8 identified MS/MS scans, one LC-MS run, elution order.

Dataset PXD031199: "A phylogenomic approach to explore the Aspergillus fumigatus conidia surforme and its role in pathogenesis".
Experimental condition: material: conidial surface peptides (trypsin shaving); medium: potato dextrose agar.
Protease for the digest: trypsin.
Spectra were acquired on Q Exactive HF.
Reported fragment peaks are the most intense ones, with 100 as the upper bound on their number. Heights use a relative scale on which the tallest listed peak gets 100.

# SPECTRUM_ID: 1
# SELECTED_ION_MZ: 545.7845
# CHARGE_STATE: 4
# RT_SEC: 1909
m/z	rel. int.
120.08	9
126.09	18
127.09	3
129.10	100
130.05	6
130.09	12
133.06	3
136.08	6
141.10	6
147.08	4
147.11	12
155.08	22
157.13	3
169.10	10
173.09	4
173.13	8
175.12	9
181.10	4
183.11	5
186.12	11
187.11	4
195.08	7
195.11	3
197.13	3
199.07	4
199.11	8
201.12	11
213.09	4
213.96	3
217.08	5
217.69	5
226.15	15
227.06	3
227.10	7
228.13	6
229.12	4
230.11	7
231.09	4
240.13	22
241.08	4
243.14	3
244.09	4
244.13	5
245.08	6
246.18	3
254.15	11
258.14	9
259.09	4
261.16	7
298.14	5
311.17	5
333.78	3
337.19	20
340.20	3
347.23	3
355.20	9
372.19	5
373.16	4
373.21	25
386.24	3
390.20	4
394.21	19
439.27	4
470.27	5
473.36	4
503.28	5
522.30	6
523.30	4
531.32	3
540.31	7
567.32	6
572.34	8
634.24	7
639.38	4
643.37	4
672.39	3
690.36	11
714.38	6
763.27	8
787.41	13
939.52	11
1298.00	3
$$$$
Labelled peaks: 147.11 -> y1+ | 373.21 -> y3+ | 187.11 -> y3++ | 244.13 -> y4++ | 714.38 -> y6+ | 939.52 -> y8+ | 470.27 -> y8++ | 186.12 -> b2+ | 340.20 -> b4+ | 439.27 -> b5+ | 540.31 -> b6+ | 639.38 -> b7+ | 129.10 -> y1-H2O+ | 130.09 -> y1-NH3+ | 258.14 -> y2-H2O+ | 355.20 -> y3-H2O+ | 169.10 -> b2-NH3+ | 522.30 -> b6-H2O+ | 254.15 -> int PGV | 567.32 -> int PKNLN
Best hit: GKPGVTVTQDEEPKNLNPEK (0.99)
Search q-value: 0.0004; Precursor neutral mass: 2179.109 Da

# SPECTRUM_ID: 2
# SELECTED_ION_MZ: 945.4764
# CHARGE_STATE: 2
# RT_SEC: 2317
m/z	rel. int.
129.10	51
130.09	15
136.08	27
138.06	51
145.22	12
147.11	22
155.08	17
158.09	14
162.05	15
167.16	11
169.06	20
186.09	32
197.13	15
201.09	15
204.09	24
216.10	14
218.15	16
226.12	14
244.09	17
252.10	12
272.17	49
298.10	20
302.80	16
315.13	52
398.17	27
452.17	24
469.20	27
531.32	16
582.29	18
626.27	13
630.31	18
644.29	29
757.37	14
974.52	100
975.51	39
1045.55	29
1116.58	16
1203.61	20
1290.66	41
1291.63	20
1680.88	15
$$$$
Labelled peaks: 147.11 -> y1+ | 218.15 -> y2+ | 974.52 -> y10+ | 1045.55 -> y11+ | 1116.58 -> y12+ | 1203.61 -> y13+ | 1290.66 -> y14+ | 186.09 -> b2+ | 315.13 -> b3+ | 129.10 -> y1-H2O+ | 130.09 -> y1-NH3+ | 169.06 -> b2-NH3+ | 298.10 -> b3-NH3+ | 469.20 -> b5-H2O+ | 582.29 -> b6-H2O+ | 158.09 -> a2+ | 201.09 -> int EA | 244.09 -> int NE
Best hit: ANEATISSAAPESTTAGLAK (0.90)
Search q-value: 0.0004; Precursor neutral mass: 1888.938 Da

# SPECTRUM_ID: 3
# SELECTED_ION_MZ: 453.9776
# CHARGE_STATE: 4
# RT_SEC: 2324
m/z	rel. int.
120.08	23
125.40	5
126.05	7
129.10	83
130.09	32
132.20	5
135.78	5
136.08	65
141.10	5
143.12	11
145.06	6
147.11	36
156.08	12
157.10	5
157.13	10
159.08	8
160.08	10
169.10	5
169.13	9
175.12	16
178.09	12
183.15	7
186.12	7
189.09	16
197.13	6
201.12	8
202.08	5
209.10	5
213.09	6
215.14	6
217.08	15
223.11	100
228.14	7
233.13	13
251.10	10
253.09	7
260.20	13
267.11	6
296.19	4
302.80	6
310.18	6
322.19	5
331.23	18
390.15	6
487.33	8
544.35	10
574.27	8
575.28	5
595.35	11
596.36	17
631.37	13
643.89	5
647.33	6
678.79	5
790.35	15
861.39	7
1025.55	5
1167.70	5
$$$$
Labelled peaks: 147.11 -> y1+ | 260.20 -> y2+ | 331.23 -> y3+ | 487.33 -> y5+ | 544.35 -> y6+ | 631.37 -> y7+ | 1025.55 -> y11+ | 251.10 -> b2+ | 129.10 -> y1-H2O+ | 130.09 -> y1-NH3+ | 223.11 -> a2+ | 145.06 -> int SG | 157.10 -> int GV | 159.08 -> int AS | 189.09 -> int SE-CO | 202.08 -> int SGG | 217.08 -> int SE | 228.14 -> int GVA | 253.09 -> int HD | 322.19 -> int ALH | 390.15 -> int HHD | 136.08 -> Imm-Y
Best hit: SYSEALHHDAASGGVALK (0.90)
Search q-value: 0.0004; Precursor neutral mass: 1811.881 Da

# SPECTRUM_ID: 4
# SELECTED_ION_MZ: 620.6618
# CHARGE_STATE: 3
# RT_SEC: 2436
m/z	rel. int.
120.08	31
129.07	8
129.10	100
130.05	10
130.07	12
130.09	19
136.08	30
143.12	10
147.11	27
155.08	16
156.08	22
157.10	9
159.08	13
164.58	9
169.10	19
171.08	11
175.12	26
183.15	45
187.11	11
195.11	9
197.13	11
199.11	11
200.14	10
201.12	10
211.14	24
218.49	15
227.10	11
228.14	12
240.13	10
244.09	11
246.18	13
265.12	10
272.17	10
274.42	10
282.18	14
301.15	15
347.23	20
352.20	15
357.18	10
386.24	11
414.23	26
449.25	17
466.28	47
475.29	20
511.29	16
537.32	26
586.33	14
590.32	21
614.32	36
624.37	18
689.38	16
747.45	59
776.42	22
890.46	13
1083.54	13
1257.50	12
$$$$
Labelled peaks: 147.11 -> y1+ | 246.18 -> y2+ | 347.23 -> y3+ | 475.29 -> y4+ | 590.32 -> y5+ | 689.38 -> y6+ | 776.42 -> y7+ | 890.46 -> y8+ | 301.15 -> b3+ | 414.23 -> b4+ | 511.29 -> b5+ | 624.37 -> b6+ | 129.10 -> y1-H2O+ | 130.09 -> y1-NH3+ | 169.10 -> b2-NH3+ | 199.11 -> b4-NH3++ | 386.24 -> a4+
Best hit: KGDLPISTGTNSVDQTVK (0.99)
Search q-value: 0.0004; Precursor neutral mass: 1858.964 Da
Another precursor seems to contribute: RQESIPSGGAGAPLAPPPR [z=3] - 175.12 -> y1+ | 272.17 -> y2+ | 466.28 -> y4+ | 537.32 -> y5+ | 614.32 -> b5+ | 747.45 -> y7+

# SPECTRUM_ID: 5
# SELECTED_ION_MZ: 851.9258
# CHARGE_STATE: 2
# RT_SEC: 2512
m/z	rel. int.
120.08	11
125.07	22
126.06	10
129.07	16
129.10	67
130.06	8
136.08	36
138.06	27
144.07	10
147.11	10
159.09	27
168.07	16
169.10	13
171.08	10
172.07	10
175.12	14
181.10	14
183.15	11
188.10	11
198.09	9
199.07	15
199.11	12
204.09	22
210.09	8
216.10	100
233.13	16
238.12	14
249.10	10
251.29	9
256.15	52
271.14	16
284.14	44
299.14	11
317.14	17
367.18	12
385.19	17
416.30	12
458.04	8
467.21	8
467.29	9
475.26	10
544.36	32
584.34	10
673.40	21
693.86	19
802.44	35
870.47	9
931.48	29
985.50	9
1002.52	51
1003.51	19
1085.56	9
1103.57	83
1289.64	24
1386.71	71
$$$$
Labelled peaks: 147.11 -> y1+ | 416.30 -> y3+ | 544.36 -> y4+ | 673.40 -> y5+ | 802.44 -> y6+ | 931.48 -> y7+ | 1002.52 -> y8+ | 1103.57 -> y9+ | 1289.64 -> y10+ | 1386.71 -> y11+ | 693.86 -> y11++ | 216.10 -> b2+ | 317.14 -> b3+ | 129.10 -> y1-H2O+ | 985.50 -> y8-NH3+ | 1085.56 -> y9-H2O+ | 198.09 -> b2-H2O+ | 199.07 -> b2-NH3+ | 299.14 -> b3-H2O+ | 188.10 -> a2+ | 181.10 -> int TP-H2O | 199.11 -> int TP | 256.15 -> int PW-CO | 284.14 -> int PW | 367.18 -> int TPW-H2O | 385.19 -> int TPW | 159.09 -> Imm-W
Best hit: TNTPWTAEEEQRLK (0.99)
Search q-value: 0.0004; Precursor neutral mass: 1701.837 Da

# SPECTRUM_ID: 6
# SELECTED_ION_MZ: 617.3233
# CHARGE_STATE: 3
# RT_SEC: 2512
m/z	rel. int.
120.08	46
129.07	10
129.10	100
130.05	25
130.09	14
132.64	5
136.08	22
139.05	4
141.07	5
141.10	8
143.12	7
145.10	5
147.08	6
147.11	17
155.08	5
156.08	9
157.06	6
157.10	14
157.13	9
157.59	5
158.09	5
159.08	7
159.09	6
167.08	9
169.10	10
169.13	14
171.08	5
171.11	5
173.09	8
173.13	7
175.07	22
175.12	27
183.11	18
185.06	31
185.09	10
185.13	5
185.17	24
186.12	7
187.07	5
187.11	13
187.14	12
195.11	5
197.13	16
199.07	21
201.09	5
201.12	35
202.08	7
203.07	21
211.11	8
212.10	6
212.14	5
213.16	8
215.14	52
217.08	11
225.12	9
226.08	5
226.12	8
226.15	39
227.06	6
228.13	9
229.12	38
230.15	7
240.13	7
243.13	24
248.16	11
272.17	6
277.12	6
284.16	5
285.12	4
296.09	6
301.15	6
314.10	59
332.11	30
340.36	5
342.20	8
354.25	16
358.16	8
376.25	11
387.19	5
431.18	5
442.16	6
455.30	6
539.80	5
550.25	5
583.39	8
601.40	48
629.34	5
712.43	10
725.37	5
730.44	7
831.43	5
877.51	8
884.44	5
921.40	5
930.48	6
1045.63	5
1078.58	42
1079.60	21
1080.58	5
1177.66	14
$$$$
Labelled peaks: 147.11 -> y1+ | 248.16 -> y2+ | 376.25 -> y3+ | 601.40 -> y5+ | 730.44 -> y6+ | 877.51 -> y7+ | 1078.58 -> y10+ | 539.80 -> y10++ | 1177.66 -> y11+ | 203.07 -> b2+ | 332.11 -> b3+ | 431.18 -> b4+ | 129.10 -> y1-H2O+ | 130.09 -> y1-NH3+ | 230.15 -> y2-H2O+ | 583.39 -> y5-H2O+ | 712.43 -> y6-H2O+ | 185.06 -> b2-H2O+ | 314.10 -> b3-H2O+ | 175.07 -> a2+ | 202.08 -> int GGS | 301.15 -> int VGGS | 342.20 -> int VEI | 354.25 -> int PKK | 358.16 -> int EVE | 455.30 -> int PKKT | 120.08 -> Imm-F
Best hit: DSEVEIVGGSFEPKKTK (0.99)
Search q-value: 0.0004; Precursor neutral mass: 1848.948 Da

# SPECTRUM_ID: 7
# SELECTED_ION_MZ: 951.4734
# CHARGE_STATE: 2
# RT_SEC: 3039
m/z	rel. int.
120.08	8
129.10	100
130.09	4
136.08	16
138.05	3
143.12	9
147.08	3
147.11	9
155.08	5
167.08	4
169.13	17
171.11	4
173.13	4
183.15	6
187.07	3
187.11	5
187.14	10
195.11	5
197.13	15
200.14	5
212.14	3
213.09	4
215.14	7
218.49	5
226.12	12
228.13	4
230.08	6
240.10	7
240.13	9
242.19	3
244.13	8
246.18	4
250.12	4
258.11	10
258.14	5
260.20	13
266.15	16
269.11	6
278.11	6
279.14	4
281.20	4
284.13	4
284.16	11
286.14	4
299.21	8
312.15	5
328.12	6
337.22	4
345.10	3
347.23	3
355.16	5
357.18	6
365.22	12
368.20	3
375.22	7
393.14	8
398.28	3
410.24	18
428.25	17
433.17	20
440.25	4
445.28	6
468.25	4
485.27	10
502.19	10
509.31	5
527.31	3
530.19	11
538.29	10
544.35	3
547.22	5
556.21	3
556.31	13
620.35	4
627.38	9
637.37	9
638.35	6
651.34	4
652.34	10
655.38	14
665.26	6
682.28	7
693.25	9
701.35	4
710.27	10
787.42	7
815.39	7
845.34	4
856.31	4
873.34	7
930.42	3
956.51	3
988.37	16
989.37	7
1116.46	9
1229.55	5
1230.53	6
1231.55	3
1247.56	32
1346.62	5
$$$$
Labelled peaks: 260.20 -> y2+ | 375.22 -> y3+ | 538.29 -> y4+ | 701.35 -> y5+ | 815.39 -> y6+ | 930.42 -> y7+ | 1247.56 -> y10+ | 1346.62 -> y11+ | 171.11 -> b2+ | 299.21 -> b3+ | 428.25 -> b4+ | 556.31 -> b5+ | 655.38 -> b6+ | 242.19 -> y2-H2O+ | 1229.55 -> y10-H2O+ | 1230.53 -> y10-NH3+ | 281.20 -> b3-H2O+ | 410.24 -> b4-H2O+ | 637.37 -> b6-H2O+ | 638.35 -> b6-NH3+ | 143.12 -> a2+ | 627.38 -> a6+ | 357.18 -> int EQV | 393.14 -> int YDN | 433.17 -> int PGYD | 485.27 -> int KEQV | 556.21 -> int YDNY | 710.27 -> int PGYDNY | 136.08 -> Imm-Y
Best hit: GLKEQVPGYDNYYDKL (0.90)
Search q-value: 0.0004; Precursor neutral mass: 1900.932 Da

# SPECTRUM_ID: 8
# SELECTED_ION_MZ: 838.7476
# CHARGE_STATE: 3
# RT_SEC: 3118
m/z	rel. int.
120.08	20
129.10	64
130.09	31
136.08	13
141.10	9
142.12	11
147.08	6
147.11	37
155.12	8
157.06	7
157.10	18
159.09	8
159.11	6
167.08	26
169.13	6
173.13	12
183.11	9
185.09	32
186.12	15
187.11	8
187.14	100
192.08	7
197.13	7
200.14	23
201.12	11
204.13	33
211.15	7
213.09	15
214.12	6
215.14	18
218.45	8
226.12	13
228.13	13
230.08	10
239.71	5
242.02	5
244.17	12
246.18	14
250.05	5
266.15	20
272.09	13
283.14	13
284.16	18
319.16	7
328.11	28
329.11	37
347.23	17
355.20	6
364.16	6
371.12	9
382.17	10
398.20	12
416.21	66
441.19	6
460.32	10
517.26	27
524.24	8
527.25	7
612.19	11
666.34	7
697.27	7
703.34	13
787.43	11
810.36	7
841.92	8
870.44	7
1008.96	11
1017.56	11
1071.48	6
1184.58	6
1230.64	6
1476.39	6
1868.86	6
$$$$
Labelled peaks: 147.11 -> y1+ | 204.13 -> y2+ | 319.16 -> y3+ | 416.21 -> y4+ | 517.26 -> y5+ | 703.34 -> y6+ | 1008.96 -> y18++ | 215.14 -> b2+ | 1184.58 -> b22++ | 129.10 -> y1-H2O+ | 130.09 -> y1-NH3+ | 186.12 -> y2-H2O+ | 187.11 -> y2-NH3+ | 398.20 -> y4-H2O+ | 197.13 -> b2-H2O+ | 187.14 -> a2+ | 228.13 -> int VAG | 266.15 -> int PSV-H2O | 284.16 -> int PSV | 355.20 -> int PSVA | 159.09 -> Imm-W
Best hit: TIPSVAGDWDRSPDSVKWTPDGK (0.90)
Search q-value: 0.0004; Precursor neutral mass: 2513.221 Da